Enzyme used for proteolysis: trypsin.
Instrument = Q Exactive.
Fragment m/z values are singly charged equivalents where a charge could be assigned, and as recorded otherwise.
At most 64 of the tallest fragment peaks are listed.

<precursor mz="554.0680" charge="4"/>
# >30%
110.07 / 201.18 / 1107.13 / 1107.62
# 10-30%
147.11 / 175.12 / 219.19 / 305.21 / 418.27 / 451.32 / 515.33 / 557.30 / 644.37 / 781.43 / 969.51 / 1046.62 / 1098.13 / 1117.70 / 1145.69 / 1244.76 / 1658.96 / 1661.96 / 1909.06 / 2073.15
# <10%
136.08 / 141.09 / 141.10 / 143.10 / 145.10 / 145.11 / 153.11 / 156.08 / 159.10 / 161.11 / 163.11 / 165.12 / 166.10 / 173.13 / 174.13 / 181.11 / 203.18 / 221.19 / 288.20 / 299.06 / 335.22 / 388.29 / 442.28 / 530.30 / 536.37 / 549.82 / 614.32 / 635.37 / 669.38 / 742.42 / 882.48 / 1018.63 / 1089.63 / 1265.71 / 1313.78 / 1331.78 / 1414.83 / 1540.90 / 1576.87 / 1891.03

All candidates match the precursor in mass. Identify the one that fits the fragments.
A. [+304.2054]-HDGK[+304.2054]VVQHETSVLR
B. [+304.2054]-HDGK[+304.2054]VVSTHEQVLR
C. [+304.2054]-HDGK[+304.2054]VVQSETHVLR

Answer: B ([+304.2054]-HDGK[+304.2054]VVSTHEQVLR). Ion matches (b and y): 9 for A, 14 for B and 10 for C.

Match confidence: 0.99
Fragment ions:
110.07  imm(H)
175.12  y(1)+
288.20  y(2)+
305.21  cleaved tag
442.28  b(1)+
515.33  y(4)+
549.82  parent-NH3++++
557.30  b(2)+
614.32  b(3)+
644.37  y(5)+
781.43  y(6)+
882.48  y(7)+
969.51  y(8)+
1018.63  a(4)+
1046.62  b(4)+
1107.13  parent++
1117.70  a(5)+
1145.69  b(5)+
1244.76  b(6)+
1313.78  b(7)-H2O+
1331.78  b(7)+
1414.83  b(8)-H2O+